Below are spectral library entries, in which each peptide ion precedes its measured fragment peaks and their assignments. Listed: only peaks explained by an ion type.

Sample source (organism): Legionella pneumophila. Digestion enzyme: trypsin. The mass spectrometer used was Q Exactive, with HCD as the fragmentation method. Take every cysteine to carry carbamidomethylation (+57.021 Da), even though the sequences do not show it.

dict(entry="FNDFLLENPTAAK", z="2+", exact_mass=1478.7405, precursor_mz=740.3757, mz_values=np.array([1218.637,1103.611,956.542,843.458,730.374,601.331,524.215,507.188,496.220,490.230,487.288,377.146,376.186,360.119,357.177,341.182,289.187,263.103,262.119,261.160,245.092,233.165,230.077,218.150,212.103,201.124,147.113,129.102,120.081]), intensity_values=np.array([16,15,36,55,36,20,6,6,10,7,33,66,6,13,6,5,7,6,27,7,10,7,7,8,18,7,12,13,100]), annotation=["y11","y10","y9","y8","y7","y6","b4","b4-NH3","a4","NDFL internal","y5","b3","DFL internal","b3-NH3","y7-NH3^2","PTAA internal","y3","DF internal","b2","FL internal","b2-NH3","FL-CO internal","ND internal","y2","NP internal","y2-NH3","y1","y1-H2O","immonium F"])
P(correct): 99%

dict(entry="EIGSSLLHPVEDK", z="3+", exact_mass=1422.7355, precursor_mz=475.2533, mz_values=np.array([1037.561,950.530,837.447,724.363,706.352,591.312,587.304,582.306,569.293,519.285,490.248,451.267,441.198,419.227,391.182,373.172,364.234,362.685,345.177,326.171,294.155,282.145,262.140,251.150,243.134,235.119,232.093,225.123,215.139,214.082,201.123,197.129,173.129,171.113,169.134,147.113,145.061,130.086,129.102,117.066,110.072,102.055]), intensity_values=np.array([3,4,16,25,13,16,64,6,3,14,5,6,6,8,8,7,4,9,7,6,5,5,25,11,5,4,3,22,57,11,10,100,11,3,6,17,10,10,14,14,26,6]), annotation=["y9","y8","b8","y6","y6-H2O","y11^2","b6","y11-H2O^2","b6-H2O","y9^2","y4","SLLH internal","PVED internal","b8^2","y3","y3-H2O","LLH internal","y6^2","IGSS internal","PVE internal","y5^2","b3-H2O","y2","LH internal","b2","HP internal","GSS internal","b2-H2O","a2","GSS-H2O internal","SL internal","PV internal","SL-CO internal","IG internal","PV-CO internal","y1","GS internal","y1-NH3","y1-H2O","GS-CO internal","immonium H","a1"])
P(correct): 99%